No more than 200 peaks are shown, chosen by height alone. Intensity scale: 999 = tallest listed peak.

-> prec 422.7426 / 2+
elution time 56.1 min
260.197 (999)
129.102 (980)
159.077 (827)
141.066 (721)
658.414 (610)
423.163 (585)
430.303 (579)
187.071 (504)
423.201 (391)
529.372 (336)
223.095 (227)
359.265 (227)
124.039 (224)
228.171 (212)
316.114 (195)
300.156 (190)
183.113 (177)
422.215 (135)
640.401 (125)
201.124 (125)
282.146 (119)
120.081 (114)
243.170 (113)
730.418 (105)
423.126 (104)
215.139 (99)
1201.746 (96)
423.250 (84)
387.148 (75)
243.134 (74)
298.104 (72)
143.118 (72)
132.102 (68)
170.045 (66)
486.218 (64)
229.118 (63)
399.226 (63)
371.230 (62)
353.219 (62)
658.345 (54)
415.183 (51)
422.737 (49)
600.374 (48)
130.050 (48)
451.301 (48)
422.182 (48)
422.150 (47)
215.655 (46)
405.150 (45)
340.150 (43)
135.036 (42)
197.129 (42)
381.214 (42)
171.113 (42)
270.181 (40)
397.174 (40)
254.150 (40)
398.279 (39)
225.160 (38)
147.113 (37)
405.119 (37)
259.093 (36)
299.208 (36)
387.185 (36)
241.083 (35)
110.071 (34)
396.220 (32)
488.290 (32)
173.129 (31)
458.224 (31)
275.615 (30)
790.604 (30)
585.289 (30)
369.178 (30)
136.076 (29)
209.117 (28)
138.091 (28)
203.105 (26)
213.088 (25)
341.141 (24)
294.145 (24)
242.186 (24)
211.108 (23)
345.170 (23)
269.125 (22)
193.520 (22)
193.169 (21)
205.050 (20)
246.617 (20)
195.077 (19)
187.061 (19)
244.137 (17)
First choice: GEEVAVKI [low]; else GEEVAVKL [low]
The I/L forms fit the peaks equally well.
Annotation for the leading candidate:
- y1, 132.102
- internal VA-CO, 143.118
- a2, 159.077
- internal VA, 171.113
- b2, 187.071
- internal EV-CO, 201.124
- internal EV-H2O, 211.108
- y4++, 215.655
- internal VK, 228.171
- internal EV, 229.118
- internal EE-H2O, 241.083
- y2-H2O, 242.186
- y2-NH3, 243.170
- internal EE, 259.093
- y2, 260.197
- internal VAV, 270.181
- internal EVA-H2O, 282.146
- b3-H2O, 298.104
- internal AVK, 299.208
- internal EVA, 300.156
- b3, 316.114
- y3, 359.265
- a4, 387.185
- b4-H2O, 397.174
- internal VAVK, 398.279
- internal EVAV, 399.226
- b4, 415.183
- y4, 430.303
- a5, 458.224
- b5, 486.218
- y5, 529.372
- b6, 585.289
- y6-H2O, 640.401
- y6, 658.414

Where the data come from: Species of origin: Homo sapiens. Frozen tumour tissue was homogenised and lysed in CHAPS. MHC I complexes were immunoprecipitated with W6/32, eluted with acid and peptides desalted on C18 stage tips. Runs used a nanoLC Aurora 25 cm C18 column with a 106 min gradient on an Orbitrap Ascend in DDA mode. Sample details: material: primary tumor tissue (colon); clinical group: colorectal adenocarcinoma; extract: HLA class I peptides (W6/32 immunoprecipitation). There was no protease digestion in this experiment. Measured on Orbitrap Ascend.